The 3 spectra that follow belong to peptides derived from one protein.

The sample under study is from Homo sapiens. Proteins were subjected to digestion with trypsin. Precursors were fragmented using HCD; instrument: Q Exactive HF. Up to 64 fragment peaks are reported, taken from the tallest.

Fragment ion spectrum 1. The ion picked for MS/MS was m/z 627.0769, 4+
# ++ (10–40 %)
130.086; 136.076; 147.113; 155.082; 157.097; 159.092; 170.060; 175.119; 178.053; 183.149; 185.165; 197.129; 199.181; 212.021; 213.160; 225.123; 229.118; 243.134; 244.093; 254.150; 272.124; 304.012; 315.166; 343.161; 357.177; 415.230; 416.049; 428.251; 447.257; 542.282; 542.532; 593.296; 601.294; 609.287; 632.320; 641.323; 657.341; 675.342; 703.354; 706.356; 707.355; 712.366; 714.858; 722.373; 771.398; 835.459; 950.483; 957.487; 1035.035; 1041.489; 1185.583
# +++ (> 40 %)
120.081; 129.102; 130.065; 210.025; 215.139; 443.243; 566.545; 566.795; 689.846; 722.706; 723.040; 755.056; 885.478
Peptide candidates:
1. ELPPGVEELLN(deam)KGQDPLADRGEK	99%
Fragment ions:
566.795	y21(4+) M+1
215.139	a2
443.243	y8(2+)
129.102	y1-H2O
566.545	y21(4+)
723.040	y20(3+) M+1
755.056	y21(3+)
885.478	y8
722.706	y20(3+)
675.342	y6
147.113	y1
657.341	y12(2+)
714.858	y13(2+)
542.282	y20(4+)
243.134	b2
722.373	b7
593.296	y11(2+)
609.287	internal PPGVEE
315.166	y3-H2O
542.532	y20(4+) M+1
130.086	y1-NH3
254.150	internal PGV
771.398	y14(2+)
1035.035	y19(2+)
225.123	b2-H2O
1185.583	y11

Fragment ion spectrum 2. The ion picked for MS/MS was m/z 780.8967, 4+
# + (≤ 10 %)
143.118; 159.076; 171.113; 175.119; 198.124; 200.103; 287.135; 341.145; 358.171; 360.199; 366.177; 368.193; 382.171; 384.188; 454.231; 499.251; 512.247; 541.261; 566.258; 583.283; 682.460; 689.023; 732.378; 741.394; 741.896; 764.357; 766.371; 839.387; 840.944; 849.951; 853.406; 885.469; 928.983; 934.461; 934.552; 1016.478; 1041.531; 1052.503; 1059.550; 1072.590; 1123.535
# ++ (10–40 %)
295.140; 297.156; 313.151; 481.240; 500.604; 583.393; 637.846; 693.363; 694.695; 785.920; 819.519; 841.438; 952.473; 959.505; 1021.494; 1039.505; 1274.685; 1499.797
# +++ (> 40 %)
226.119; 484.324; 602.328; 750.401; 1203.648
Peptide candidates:
1. VASGPSPGEGISPQSAQAPQAPGDN(deam)HVVPVLR	98%
Fragment ions:
750.401	y14(2+)
226.119	internal PQ
1203.648	y11
602.328	y11(2+)
484.324	y4
297.156	b4-H2O
637.846	y12(2+)
1039.505	b12
785.920	y15(2+)
500.604	y14(3+)
694.695	y20(3+)
952.473	b11
583.393	y5
819.519	y7
295.140	internal SPQ-H2O
313.151	internal SPQ
1021.494	b12-H2O
841.438	y16-NH3(2+)
1274.685	y12
693.363	y13-NH3(2+)
481.240	b6-H2O
1499.797	y14
175.119	y1
499.251	b6
682.460	y6
512.247	internal PQSAQ
200.103	internal AQ
928.983	y18(2+)
541.261	internal PGEGIS
583.283	internal PQSAQA
934.552	y8
198.124	internal PQ-CO
839.387	b10
764.357	b9-H2O
840.944	y16-H2O(2+)
287.135	internal QSA
171.113	b2
566.258	internal PQAPGD
368.193	internal AQAP
934.461	b11-H2O
159.076	internal AS
741.896	y14-H2O(2+) M+1
358.171	internal SAQA
143.118	a2
454.231	internal PGEGI
741.394	y14-H2O(2+)
1041.531	y20(2+)
849.951	y16(2+)
384.188	internal PQSA
885.469	y17(2+)
341.145	internal PGEG

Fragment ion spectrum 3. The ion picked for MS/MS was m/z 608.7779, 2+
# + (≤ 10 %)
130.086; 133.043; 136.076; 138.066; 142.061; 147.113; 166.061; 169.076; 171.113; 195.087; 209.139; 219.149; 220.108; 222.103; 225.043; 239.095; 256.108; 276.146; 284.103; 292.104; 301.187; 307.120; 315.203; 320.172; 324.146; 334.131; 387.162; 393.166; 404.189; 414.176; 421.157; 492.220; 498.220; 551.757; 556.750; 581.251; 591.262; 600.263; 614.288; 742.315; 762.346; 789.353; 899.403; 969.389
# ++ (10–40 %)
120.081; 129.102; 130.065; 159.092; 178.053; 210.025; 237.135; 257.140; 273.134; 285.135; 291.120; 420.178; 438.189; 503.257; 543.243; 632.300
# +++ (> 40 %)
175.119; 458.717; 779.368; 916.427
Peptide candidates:
1. NWHFEVNDR	99%
Fragment ions:
779.368	y6
458.717	y7(2+)
916.427	y7
175.119	y1
632.300	y5
273.134	a2
159.092	Imm-W
503.257	y4
438.189	b3
285.135	internal HF
120.081	Imm-F
420.178	b3-H2O
257.140	internal HF-CO
543.243	y8-NH3(2+)
600.263	parent-NH3(2+)
324.146	internal WH
404.189	y3
284.103	b2-NH3
387.162	y3-NH3
614.288	y5-H2O
899.403	y7-NH3
414.176	internal HFE
551.757	y8(2+)
762.346	y6-NH3

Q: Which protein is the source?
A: Major vault protein (MVP, Q14764).

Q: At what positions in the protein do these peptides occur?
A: ELPPGVEELLNKGQDPLADRGEK (418-440), NWHFEVNDR (544-552), VASGPSPGEGISPQSAQAPQAPGDNHVVPVLR (862-893).

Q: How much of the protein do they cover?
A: In residues: 64 of 893, or 7%.